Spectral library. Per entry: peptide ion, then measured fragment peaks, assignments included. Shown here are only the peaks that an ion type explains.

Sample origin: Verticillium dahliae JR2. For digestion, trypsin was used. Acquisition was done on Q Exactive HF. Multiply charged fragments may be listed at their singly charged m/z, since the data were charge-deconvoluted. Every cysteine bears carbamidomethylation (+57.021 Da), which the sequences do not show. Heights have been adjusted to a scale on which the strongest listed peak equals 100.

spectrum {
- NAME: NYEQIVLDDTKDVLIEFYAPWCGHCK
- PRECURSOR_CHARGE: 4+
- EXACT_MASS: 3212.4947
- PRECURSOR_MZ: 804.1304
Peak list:
240.10,"4" "internal EQ-H2O"; 242.15,"2" "internal QI"; 243.13,"3" "internal IE"; 250.12,"36" "a(2)"; 258.11,"7" "internal EQ";
261.09,"6" "b(2)-NH3"; 278.11,"14" "b(2)"; 307.14,"5" "y(2)"; 311.14,"3" "internal FY"; 341.22,"2" "internal QIV";
353.18,"3" "internal EQI-H2O"; 355.12,"2" "internal CGH"; 371.19,"4" "internal EQI"; 390.13,"2" "b(3)-NH3"; 407.16,"9" "b(3)";
421.17,"4" "internal YEQ"; 444.21,"3" "y(3)"; 470.26,"2" "internal EQIV"; 501.23,"5" "y(4)"; 535.21,"5" "b(4)";
638.25,"4" "internal PWCGH"; 648.30,"4" "b(5)"; 661.25,"13" "y(5)"; 747.37,"2" "b(6)"; 798.28,"2" "internal PWCGHC";
847.33,"12" "y(6)"; 944.39,"100" "y(7)"; 1015.42,"35" "y(8)"; 1178.48,"19" "y(9)"; 1325.55,"12" "y(10)";
1454.60,"6" "y(11)"; 1533.72,"3" "b(13)"; 1567.67,"4" "y(12)"; 1680.74,"2" "y(13)"; 2566.19,"2" "y(21)"
}
Estimated confidence: very strong, 99%

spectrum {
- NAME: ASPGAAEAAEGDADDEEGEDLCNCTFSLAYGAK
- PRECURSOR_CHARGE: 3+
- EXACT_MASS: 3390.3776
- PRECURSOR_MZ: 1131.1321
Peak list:
245.08,"5" "internal DE"; 275.08,"13" "internal CN"; 275.17,"66" "y(3)"; 284.09,"4" "internal EGD-H2O"; 292.13,"5" "internal AYG";
297.16,"21" "internal PGAA"; 302.10,"14" "internal EGD"; 313.15,"5" "b(4)"; 384.19,"14" "b(5)"; 426.20,"30" "internal PGAAE";
431.14,"5" "internal ADDE"; 435.11,"4" "internal CNC"; 437.22,"5" "b(6)-H2O"; 438.23,"79" "y(4)"; 455.22,"12" "b(6)";
497.24,"23" "internal PGAAEA"; 509.27,"93" "y(5)"; 566.25,"9" "b(7)-H2O"; 584.27,"23" "b(7)"; 622.36,"36" "y(6)";
637.29,"12" "b(8)-H2O"; 655.31,"31" "b(8)"; 708.33,"13" "b(9)-H2O"; 709.39,"69" "y(7)"; 726.34,"34" "b(9)";
837.37,"8" "b(10)-H2O"; 855.38,"30" "b(10)"; 856.46,"36" "y(8)"; 912.40,"4" "b(11)"; 957.50,"64" "y(9)";
1027.43,"5" "b(12)"; 1098.46,"8" "b(13)"; 1117.54,"58" "y(10)"; 1214.53,"4" "y(11)-NH3"; 1231.58,"92" "y(11)";
1328.50,"4" "b(15)"; 1374.56,"9" "y(12)-NH3"; 1391.60,"100" "y(12)"; 1457.57,"5" "b(16)"; 1586.60,"5" "b(17)";
1619.72,"18" "y(14)"; 1805.77,"24" "y(16)"
}
Estimated confidence: very strong, 99%

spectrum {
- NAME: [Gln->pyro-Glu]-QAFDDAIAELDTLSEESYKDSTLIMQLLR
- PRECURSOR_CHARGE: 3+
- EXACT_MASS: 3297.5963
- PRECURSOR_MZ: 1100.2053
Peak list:
263.10,"8" "internal FD"; 288.20,"4" "y(2)"; 302.10,"7" "internal DDA"; 302.15,"5" "a(3)"; 314.17,"3" "internal IAE";
330.14,"15" "b(3)"; 378.13,"42" "internal FDD"; 401.29,"6" "y(3)"; 429.20,"2" "internal AELD"; 445.17,"19" "b(4)";
449.17,"13" "internal AFDD"; 529.34,"6" "y(4)"; 542.19,"18" "b(5)-H2O"; 560.20,"100" "b(5)"; 603.24,"2" "a(6)";
613.23,"9" "b(6)-H2O"; 631.24,"80" "b(6)"; 660.39,"21" "y(5)"; 744.32,"21" "b(7)"; 773.48,"9" "y(6)";
815.35,"7" "b(8)"; 886.56,"7" "y(7)"; 987.59,"4" "y(8)"; 1013.52,"2" "y(17) 2+"; 1074.64,"20" "y(9)";
1189.66,"29" "y(10)"; 1269.13,"4" "y(22)-H2O 2+"; 1317.76,"17" "y(11)"; 1334.71,"7" "y(23) 2+"; 1480.82,"11" "y(12)";
1567.85,"23" "y(13)"; 1696.89,"19" "y(14)"; 1825.94,"7" "y(15)"; 1912.96,"9" "y(16)"; 2127.09,"15" "y(18)";
2242.13,"14" "y(19)"; 2466.24,"5" "y(21)-H2O"; 2555.27,"93" "y(22)"; 2739.38,"5" "y(24)"
}
Estimated confidence: very strong, 99%

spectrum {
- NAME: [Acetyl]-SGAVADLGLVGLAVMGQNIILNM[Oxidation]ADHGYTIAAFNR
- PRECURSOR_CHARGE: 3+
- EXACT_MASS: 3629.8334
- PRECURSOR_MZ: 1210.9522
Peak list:
258.11,"67" "b(3)"; 286.14,"4" "internal VAD"; 289.16,"4" "y(2)"; 329.18,"5" "a(4)"; 339.17,"3" "b(4)-H2O";
357.18,"83" "b(4)"; 428.21,"32" "b(5)"; 436.23,"3" "y(3)"; 507.26,"4" "y(4)"; 525.23,"10" "b(6)-H2O";
543.24,"40" "b(6)"; 578.30,"14" "y(5)"; 656.33,"39" "b(7)"; 691.39,"3" "y(6)"; 713.35,"100" "b(8)";
792.44,"4" "y(7)"; 826.43,"34" "b(9)"; 925.50,"13" "b(10)"; 982.51,"5" "b(11)"; 1012.51,"14" "y(9)";
1149.58,"29" "y(10)"; 1335.64,"9" "y(12)"; 1418.68,"3" "y(13)-CH4SO"; 1596.72,"11" "y(14)"; 1645.81,"4" "y(15)-CH4SO";
1822.87,"6" "y(16)"; 2706.34,"19" "y(25)"
}
Estimated confidence: very strong, 98%